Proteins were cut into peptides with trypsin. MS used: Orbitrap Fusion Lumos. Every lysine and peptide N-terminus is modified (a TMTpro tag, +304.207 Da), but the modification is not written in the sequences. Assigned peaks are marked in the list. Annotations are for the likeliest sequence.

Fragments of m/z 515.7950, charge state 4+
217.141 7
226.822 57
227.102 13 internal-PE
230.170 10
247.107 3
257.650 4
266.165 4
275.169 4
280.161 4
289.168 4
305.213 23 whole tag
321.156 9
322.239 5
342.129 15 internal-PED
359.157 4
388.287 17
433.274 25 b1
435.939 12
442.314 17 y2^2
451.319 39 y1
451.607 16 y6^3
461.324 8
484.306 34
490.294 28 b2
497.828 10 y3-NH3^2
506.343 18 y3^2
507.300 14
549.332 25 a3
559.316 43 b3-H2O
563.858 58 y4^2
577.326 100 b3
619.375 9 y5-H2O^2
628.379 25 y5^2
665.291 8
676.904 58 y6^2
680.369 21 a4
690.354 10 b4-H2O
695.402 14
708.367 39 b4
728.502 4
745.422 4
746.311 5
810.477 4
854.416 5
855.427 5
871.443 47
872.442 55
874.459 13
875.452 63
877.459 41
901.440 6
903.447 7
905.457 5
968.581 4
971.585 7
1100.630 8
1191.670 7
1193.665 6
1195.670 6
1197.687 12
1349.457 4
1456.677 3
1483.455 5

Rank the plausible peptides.
QGSMPEDQKK [99%]

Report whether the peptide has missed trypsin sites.
Yes; the enzyme missed 1, after K9.